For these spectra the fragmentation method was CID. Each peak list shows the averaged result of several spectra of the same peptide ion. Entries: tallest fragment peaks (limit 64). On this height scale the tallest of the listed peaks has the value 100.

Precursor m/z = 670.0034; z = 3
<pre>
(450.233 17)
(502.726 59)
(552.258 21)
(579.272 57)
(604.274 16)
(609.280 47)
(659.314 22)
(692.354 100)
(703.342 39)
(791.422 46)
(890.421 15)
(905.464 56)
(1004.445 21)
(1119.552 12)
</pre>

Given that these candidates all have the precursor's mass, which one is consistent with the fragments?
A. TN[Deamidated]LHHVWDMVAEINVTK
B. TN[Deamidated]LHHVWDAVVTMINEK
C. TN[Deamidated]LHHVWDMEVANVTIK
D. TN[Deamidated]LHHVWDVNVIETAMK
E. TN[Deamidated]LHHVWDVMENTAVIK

TN[Deamidated]LHHVWDVNVIETAMK, candidate D.

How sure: 99%
Ion assignments: y6 (692.35); b8^2 (502.73); y5 (579.27); y8 (905.46); b10^2 (609.28); y7 (791.42); b6 (703.34); b9^2 (552.26); b8 (1004.45); y4 (450.23); b5 (604.27); y10 (1119.55)